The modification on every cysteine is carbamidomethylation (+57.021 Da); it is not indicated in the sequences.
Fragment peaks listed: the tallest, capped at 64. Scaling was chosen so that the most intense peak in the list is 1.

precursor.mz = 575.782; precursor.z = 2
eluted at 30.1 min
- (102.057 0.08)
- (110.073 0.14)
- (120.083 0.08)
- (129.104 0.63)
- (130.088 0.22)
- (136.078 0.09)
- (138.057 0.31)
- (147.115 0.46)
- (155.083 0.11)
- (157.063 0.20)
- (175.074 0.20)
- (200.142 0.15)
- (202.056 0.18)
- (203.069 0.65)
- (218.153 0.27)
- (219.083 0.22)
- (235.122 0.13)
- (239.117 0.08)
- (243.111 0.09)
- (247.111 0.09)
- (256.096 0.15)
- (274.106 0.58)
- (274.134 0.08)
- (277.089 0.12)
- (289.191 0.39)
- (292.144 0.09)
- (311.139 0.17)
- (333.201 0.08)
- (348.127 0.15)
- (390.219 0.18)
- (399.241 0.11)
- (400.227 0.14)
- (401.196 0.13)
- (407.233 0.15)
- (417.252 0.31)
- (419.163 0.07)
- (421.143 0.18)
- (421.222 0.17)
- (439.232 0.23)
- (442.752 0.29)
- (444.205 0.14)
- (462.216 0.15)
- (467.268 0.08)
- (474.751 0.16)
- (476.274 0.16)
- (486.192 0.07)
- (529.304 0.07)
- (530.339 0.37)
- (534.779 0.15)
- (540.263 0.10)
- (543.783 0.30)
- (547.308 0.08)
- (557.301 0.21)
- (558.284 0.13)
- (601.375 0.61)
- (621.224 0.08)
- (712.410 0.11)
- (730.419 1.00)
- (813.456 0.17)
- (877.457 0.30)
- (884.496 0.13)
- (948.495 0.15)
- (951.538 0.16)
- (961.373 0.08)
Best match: SDAM(ox)EAIQAAK, confident
PTMs: oxidation on M4
Chemical formula: C46H79N13O19S
Intensity explained: 70%
Backbone bonds with an ion: 9 of 10
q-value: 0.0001
From protein: PTS lactose/cellobiose transporter subunit IIA (RAK27_08295, A0AAW9K2G7)
Organism: Carnobacterium maltaromaticum
Measured neutral mass: 1149.549 Da
Stretches of unproven order: S1-D2
Annotation: 147.115 -> y1 | 218.153 -> y2 | 289.191 -> y3 | 417.252 -> y4 | 530.339 -> y5 | 601.375 -> y6 | 730.419 -> y7 | 877.457 -> y8 | 439.232 -> y8++ | 948.495 -> y9 | 474.751 -> y9++ | 203.069 -> b2 | 274.106 -> b3 | 421.143 -> b4 | 621.224 -> b6 | 129.104 -> y1-H2O | 130.088 -> y1-NH3 | 200.142 -> y2-H2O | 399.241 -> y4-H2O | 400.227 -> y4-NH3 | 712.410 -> y7-H2O | 813.456 -> y8-CH4SO | 407.233 -> y8-CH4SO++ | 884.496 -> y9-CH4SO | 442.752 -> y9-CH4SO++ | 256.096 -> b3-H2O | 486.192 -> b5-CH4SO | 175.074 -> a2 | 543.783 -> parent-CH4SO++ | 219.083 -> int. AM(ox) | 277.089 -> int. M(ox)E | 348.127 -> int. AM(ox)E | 419.163 -> int. AM(ox)EA | 102.057 -> imm E

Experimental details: Experimental condition: material: bacterial cells; medium: meat simulation medium; time: exponential growth phase. Enzyme used for proteolysis: trypsin. Spectra were acquired by HCD fragmentation; the instrument was Q Exactive HF-X.